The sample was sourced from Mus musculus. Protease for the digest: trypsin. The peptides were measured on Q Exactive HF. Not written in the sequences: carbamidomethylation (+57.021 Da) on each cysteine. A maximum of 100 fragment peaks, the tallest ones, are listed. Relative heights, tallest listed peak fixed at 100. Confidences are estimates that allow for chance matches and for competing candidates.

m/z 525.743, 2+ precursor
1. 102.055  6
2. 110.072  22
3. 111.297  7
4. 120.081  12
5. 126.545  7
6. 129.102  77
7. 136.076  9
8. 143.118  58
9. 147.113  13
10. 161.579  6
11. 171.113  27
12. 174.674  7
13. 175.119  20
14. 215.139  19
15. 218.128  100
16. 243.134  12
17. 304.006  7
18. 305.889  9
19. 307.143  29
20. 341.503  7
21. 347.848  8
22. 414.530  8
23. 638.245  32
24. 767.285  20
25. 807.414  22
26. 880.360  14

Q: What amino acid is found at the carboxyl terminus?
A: That is lysine (K).

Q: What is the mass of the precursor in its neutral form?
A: That works out to 1049.471 Da: (m/z − 1.00728) × 2.

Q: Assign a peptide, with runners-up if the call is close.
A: GLLESEDCK - 99%

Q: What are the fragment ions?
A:
102.055: immonium E
129.102: y1-H2O
143.118: a2
147.113: y1
171.113: b2
307.143: y2
638.245: y5
767.285: y6

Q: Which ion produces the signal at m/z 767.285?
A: mz=767.285; ion=y6; description=the last 6 residues (ESEDCK), charge 1+

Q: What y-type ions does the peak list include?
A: y1, y2, y5 and y6.

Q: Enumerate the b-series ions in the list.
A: b2.

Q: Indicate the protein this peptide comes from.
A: Keratin, type I cuticular Ha1 (Krt31, Q61765), residues 358 to 366; it is shared, with other genes numbering 2.